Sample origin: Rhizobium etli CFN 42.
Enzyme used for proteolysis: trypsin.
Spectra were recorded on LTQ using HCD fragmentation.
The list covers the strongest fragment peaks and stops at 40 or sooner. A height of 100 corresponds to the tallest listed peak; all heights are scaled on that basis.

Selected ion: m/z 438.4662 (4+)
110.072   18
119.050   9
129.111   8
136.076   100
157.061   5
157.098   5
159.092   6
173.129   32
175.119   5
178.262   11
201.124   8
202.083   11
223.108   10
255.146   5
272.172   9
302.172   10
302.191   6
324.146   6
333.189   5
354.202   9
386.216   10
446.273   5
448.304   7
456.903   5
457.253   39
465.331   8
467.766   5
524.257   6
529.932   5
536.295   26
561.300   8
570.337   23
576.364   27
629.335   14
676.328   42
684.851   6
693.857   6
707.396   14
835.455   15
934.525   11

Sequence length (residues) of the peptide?
Its length is 14 residues.

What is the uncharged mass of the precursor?
(m/z − 1.00728) × 4 = 1749.836 Da.

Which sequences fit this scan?
#1 YSNEWHVQHLANPR, probability 99%

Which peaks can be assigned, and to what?
110.072 is imm. H, 136.076 is imm. Y, 159.092 is imm. W, 175.119 is y_1+, 202.083 is SN internal, 223.108 is a_2+, 255.146 is y_2-NH3+, 272.172 is y_2+, 324.146 is WH internal, 354.202 is y_6++, 386.216 is y_3+, 457.253 is y_4+, 467.766 is y_8++, 529.932 is y_13+++, 536.295 is y_9++, 570.337 is y_5+, 629.335 is y_10++, 684.851 is y_11-H2O++, 693.857 is y_11++, 707.396 is y_6+, 835.455 is y_7+, 934.525 is y_8+

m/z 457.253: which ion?
The ion y_4+ accounts for m/z 457.253: the last 4 residues (ANPR), charge 1+.

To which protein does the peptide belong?
Cytochrome C oxidase, fixO chain protein (RHE_PD00295, Q8KLH6), residues 120 to 133 (not unique: other genes encoding it, 1).